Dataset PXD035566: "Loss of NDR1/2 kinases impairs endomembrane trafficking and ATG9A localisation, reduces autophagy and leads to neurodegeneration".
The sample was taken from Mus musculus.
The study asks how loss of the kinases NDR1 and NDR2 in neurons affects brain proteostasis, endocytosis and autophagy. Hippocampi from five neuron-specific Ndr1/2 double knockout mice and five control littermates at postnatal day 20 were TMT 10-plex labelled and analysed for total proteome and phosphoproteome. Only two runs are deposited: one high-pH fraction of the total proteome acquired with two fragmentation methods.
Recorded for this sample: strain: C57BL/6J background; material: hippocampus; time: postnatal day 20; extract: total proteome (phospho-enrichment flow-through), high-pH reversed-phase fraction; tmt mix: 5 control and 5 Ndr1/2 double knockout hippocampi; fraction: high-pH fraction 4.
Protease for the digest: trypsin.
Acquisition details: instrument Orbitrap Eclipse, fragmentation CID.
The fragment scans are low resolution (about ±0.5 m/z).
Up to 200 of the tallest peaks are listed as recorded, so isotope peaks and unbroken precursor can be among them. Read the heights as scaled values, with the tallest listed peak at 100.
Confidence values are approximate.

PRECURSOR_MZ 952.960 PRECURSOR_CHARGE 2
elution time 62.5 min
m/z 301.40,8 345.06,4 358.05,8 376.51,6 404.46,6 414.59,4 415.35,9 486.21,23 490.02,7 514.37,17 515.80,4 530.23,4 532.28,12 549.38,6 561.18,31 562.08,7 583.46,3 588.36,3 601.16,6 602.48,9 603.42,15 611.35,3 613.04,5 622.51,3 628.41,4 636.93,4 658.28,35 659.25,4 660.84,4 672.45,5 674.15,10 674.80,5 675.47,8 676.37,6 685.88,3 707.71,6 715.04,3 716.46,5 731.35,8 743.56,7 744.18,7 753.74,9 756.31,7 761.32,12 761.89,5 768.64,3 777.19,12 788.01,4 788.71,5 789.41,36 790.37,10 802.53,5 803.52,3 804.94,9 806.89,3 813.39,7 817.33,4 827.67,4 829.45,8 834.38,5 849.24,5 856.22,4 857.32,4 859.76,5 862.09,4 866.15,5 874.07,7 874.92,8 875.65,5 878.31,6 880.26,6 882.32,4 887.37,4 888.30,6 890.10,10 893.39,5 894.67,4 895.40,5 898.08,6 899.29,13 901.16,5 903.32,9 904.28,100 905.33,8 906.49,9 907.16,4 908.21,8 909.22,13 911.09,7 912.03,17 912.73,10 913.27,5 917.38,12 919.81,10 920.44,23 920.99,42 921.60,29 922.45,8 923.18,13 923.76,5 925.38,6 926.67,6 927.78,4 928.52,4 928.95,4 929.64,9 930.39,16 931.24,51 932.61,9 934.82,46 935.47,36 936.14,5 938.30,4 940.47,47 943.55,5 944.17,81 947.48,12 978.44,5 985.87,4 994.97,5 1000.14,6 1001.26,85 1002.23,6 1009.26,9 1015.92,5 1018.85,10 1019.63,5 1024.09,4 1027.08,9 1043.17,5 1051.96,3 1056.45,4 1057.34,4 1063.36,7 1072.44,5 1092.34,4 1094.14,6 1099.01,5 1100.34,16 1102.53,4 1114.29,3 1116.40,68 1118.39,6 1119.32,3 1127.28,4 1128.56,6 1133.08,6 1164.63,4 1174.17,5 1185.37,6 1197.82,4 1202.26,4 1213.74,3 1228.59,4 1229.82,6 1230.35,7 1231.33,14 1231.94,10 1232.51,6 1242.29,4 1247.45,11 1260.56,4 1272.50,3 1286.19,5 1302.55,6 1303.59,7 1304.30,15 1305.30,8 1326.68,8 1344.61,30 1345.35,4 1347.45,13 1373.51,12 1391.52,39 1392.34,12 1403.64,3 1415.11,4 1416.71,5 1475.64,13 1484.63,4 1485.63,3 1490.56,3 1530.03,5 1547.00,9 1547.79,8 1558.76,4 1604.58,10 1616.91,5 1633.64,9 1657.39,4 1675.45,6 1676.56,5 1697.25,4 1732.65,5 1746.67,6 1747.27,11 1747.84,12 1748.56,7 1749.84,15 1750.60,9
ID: (tmt)-AGGVSGMPDVC(cam)SQTGPR (99%)
Formula: C74[13C]4H130N23[15N]O27S2
Calculated monoisotopic mass: 1903.9083 Da
Matched intensity: 33%
Cleavages seen: 13 of 16
Protein's organism: Mus musculus
Observed mass: 1903.905 Da
Fragment assignments: 358.05 b2 | 415.35 b3 | 486.21 a4 | 514.37 b4 | 601.16 b5 | 658.28 b6 | 659.25 b6 iso1 | 761.32 a7 | 789.41 b7 | 790.37 b7 iso1 | 904.28 y8 | 905.33 y8 iso1 | 944.17 prec-H2O++ | 1001.26 b9 | 1002.23 b9 iso1 | 1100.34 b10 | 1116.40 y10 | 1247.45 y11 | 1260.56 b11 | 1304.30 y12 | 1305.30 y12 iso1 | 1347.45 b12 | 1373.51 y13-H2O | 1391.52 y13 | 1392.34 y13 iso1 | 1475.64 b13 | 1490.56 y14 | 1604.58 y16 | 1633.64 b15